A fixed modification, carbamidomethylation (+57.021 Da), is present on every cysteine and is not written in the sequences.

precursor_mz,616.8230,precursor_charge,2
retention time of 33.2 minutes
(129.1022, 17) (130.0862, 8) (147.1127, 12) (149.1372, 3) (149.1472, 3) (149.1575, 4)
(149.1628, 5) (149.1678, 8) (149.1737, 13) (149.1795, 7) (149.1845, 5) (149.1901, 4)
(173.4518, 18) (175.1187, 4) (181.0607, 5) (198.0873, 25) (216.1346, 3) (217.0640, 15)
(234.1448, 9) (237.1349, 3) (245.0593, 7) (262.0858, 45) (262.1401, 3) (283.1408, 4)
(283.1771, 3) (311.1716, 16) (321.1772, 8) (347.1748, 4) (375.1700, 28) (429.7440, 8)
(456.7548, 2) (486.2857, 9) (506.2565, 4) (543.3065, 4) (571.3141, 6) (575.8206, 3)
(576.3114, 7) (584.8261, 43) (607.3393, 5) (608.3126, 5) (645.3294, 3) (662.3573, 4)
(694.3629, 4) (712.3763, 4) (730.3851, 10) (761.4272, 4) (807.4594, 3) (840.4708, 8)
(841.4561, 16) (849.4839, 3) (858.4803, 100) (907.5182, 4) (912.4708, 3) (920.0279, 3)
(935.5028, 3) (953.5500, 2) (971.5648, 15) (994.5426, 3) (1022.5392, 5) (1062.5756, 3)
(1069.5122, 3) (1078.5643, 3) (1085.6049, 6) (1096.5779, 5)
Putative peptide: M[+15.9949]NLPVRGQSSK
Chance of being right: 99%
Runners-up: none
Modifications: oxidation on M1 | Mass error: -2.3 ppm | Matched intensity: 71% | Bond coverage: 9 of 10 | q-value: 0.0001 | Protein: Small ribosomal subunit protein uS13 (rpsM, Q8RE41) | Position in protein: 93-103 | Measured neutral mass: 1231.631 Da | Order taken from the database: G7-Q8
Explained peaks:
(129.1022, 17)[y1-H2O] (130.0862, 8)[y1-NH3] (147.1127, 12)[y1] (149.1372, 3)[?] (149.1472, 3)[?] (149.1575, 4)[?]
(149.1628, 5)[?] (149.1678, 8)[?] (149.1737, 13)[?] (149.1795, 7)[?] (149.1845, 5)[?] (149.1901, 4)[?]
(173.4518, 18)[?] (175.1187, 4)[?] (181.0607, 5)[?] (198.0873, 25)[b2-CH4SO] (216.1346, 3)[y2-H2O] (217.0640, 15)[?]
(234.1448, 9)[y2] (237.1349, 3)[?] (245.0593, 7)[b2-NH3] (262.0858, 45)[b2] (262.1401, 3)[?] (283.1408, 4)[?]
(283.1771, 3)[?] (311.1716, 16)[b3-CH4SO] (321.1772, 8)[y3] (347.1748, 4)[a3] (375.1700, 28)[b3] (429.7440, 8)[y8²⁺]
(456.7548, 2)[?] (486.2857, 9)[y9²⁺] (506.2565, 4)[y5] (543.3065, 4)[y10²⁺] (571.3141, 6)[?] (575.8206, 3)[?]
(576.3114, 7)[?] (584.8261, 43)[prec-CH4SO²⁺] (607.3393, 5)[?] (608.3126, 5)[prec-NH3²⁺] (645.3294, 3)[y6-NH3] (662.3573, 4)[y6]
(694.3629, 4)[?] (712.3763, 4)[?] (730.3851, 10)[?] (761.4272, 4)[y7] (807.4594, 3)[?] (840.4708, 8)[y8-H2O]
(841.4561, 16)[y8-NH3] (849.4839, 3)[?] (858.4803, 100)[y8] (907.5182, 4)[?] (912.4708, 3)[b8] (920.0279, 3)[?]
(935.5028, 3)[b9-CH4SO] (953.5500, 2)[y9-H2O] (971.5648, 15)[y9] (994.5426, 3)[?] (1022.5392, 5)[b10-CH4SO] (1062.5756, 3)[?]
(1069.5122, 3)[b10-NH3] (1078.5643, 3)[?] (1085.6049, 6)[y10] (1096.5779, 5)[?]

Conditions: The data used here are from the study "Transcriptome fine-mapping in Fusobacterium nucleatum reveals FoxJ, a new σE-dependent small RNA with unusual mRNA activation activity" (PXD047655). Origin (species): Fusobacterium nucleatum subsp. nucleatum ATCC 23726. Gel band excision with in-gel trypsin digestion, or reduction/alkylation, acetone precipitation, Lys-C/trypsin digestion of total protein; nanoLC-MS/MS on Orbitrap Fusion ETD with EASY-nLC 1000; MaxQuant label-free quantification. Conditions of this sample: strain: ATCC 23726; material: cells; genome: NZ_CP028109.1. Digestion enzyme: trypsin. Instrument: Orbitrap Fusion (fragmentation by HCD).